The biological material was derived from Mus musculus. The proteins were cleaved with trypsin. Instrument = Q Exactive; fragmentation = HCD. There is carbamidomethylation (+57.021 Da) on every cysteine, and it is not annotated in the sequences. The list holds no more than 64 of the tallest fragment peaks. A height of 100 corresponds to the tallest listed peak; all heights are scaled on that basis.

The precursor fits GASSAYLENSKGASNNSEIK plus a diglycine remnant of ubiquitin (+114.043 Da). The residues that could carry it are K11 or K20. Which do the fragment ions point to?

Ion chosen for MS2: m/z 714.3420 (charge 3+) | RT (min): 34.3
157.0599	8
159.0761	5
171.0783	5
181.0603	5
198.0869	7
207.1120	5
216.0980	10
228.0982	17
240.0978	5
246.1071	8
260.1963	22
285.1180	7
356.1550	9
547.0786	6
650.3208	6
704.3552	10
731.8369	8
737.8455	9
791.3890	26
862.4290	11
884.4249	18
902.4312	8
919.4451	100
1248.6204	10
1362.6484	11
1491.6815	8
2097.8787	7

Supporting ion data: y2 at 260.1963, y7 at 791.3890 and y9 at 919.4451. Fit: K11, not K20. Result: site K11, GASSAYLENSK(+114.04)GASNNSEIK.

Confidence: 0.99
Identified fragments: AS internal (159.08) | b3-18 (198.09) | b3 (216.10) | ASS-18 internal (228.10) | ASS internal (246.11) | y2 (260.20) | b4-18 (285.12) | b5-18 (356.16) | b7 (650.32) | y6 (704.36) | y13-17(2+) (737.85) | y7 (791.39) | y8 (862.43) | y15(2+) (884.42) | y9-17 (902.43) | y9 (919.45) | y11 (1248.62) | y12 (1362.65) | y13 (1491.68)